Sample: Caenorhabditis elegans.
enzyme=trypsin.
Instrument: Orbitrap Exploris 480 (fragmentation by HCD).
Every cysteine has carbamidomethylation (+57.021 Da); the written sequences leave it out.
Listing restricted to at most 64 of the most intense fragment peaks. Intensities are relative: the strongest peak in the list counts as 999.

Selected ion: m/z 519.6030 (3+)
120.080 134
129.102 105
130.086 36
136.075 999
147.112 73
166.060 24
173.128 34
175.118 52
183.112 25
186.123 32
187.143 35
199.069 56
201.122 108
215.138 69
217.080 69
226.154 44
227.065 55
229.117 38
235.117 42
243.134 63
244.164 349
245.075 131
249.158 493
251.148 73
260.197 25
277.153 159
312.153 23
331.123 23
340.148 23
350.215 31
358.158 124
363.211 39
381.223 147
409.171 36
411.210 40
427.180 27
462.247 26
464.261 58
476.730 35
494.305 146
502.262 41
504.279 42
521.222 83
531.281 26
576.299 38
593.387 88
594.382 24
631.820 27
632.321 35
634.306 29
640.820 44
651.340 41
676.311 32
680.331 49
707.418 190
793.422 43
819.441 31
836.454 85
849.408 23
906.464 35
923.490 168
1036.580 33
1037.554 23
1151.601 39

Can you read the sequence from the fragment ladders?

Since the precursor at m/z 519.6030 has charge 3+, its neutral mass is 1555.787 Da.

We read the y series from the C-terminus, starting from water plus a proton (19.018):
y1 147.112: +128.094 = K
y2 244.164: +97.052 = P
y3 381.223: +137.059 = H
y4 494.305: +113.082 = L/I
y6 707.418: +213.113 = maybe G + R, or N + V; order not shown
y7 836.454: +129.036 = E
y8 923.490: +87.036 = S
y9 1036.580: +113.090 = L/I
y10 1151.601: +115.021 = D
Difference between MH+ and the last y ion: 405.19 = a stretch that the mass alone does not identify

b ladder from the N-terminus, baseline proton = 1.007:
b2 277.153: +276.146 = maybe L/I + Y; order not shown
b4 521.222: +244.069 = maybe D + E, or M(+15.99) + P; order not shown
b5 634.306: +113.084 = L/I

Between the cleavages of b 277.153 and y 1151.601, by the precursor mass: 129.05 = E

Sequence with mass gaps: [276.146]EDLSE[213.113]LHPK. I and L are not distinguished.

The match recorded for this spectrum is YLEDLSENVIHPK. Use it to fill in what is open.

The gap of 276.146 is YL, calculated 276.147.
The gap of 213.113 is NV, calculated 213.111.
The whole peptide comes to 1555.788 Da, against 1555.787 measured.

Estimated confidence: 99%
What each peak is: y1 at 147.11, y2 at 244.16, y3 at 381.22, y4 at 494.31, y6 at 707.42, y7 at 836.45, y8 at 923.49, y8(2+) at 462.25, y9 at 1036.58, y10 at 1151.60, y10(2+) at 576.30, y11(2+) at 640.82, b2 at 277.15, b4 at 521.22, b5 at 634.31, y1-H2O at 129.10, y1-NH3 at 130.09, y2-H2O at 226.15, y3-H2O at 363.21, y7-NH3 at 819.44, y8-NH3 at 906.46, y11-H2O(2+) at 631.82, a2 at 249.16, int LS-CO at 173.13, int LS-H2O at 183.11, int SE-H2O at 199.07, int LS at 201.12, int LE-CO at 215.14, int SE at 217.08, int ED-H2O at 227.07, int DL at 229.12, int HP at 235.12, int LE at 243.13, int ED at 245.08, int IH at 251.15, int SEN at 331.12, int LED-H2O at 340.15, int VIH at 350.22, int LED at 358.16, int NVIH at 464.26, imm. Y at 136.08, y11-H2O(2+) 13C at 632.32